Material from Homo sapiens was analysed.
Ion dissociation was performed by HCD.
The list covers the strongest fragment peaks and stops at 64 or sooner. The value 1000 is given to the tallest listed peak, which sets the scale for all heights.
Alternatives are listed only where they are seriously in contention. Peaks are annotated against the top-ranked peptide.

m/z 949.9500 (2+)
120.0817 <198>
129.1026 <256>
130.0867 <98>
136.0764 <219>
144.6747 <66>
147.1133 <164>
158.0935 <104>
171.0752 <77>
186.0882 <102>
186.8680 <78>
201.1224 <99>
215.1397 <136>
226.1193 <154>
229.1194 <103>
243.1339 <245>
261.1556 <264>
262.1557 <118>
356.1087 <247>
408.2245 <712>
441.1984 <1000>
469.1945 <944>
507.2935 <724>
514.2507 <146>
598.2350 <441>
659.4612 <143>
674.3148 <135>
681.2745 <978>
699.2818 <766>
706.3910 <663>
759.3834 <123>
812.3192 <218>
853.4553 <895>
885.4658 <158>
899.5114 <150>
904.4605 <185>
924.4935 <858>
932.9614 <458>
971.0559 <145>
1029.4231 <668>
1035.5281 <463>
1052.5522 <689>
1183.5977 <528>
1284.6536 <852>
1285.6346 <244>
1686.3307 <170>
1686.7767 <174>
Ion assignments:
469.1945,b4-NH3
853.4553,y7
924.4935,y8
1284.6536,y11
699.2818,b6-NH3
507.2935,y4
408.2245,y3
1052.5522,y9
1029.4231,b9-NH3
706.3910,y6
1183.5977,y10
1035.5281,y9-NH3
598.2350,b5-NH3
261.1556,y2
129.1026,y1-H2O
356.1087,b3-NH3
243.1339,LE internal
120.0817,immonium F
147.1133,y1
215.1397,LE-CO internal
229.1194,DL internal
201.1224,DL-CO internal
130.0867,y1-NH3
Proposed peptides: {"QEDLETMQAFAQVFNK": "99%"}
Chemical formula: C83H127N21O28S
Calculated mass: 1897.8880 Da
Mass error: -1.4 ppm
Share of listed intensity explained: 67%
Organism: Homo sapiens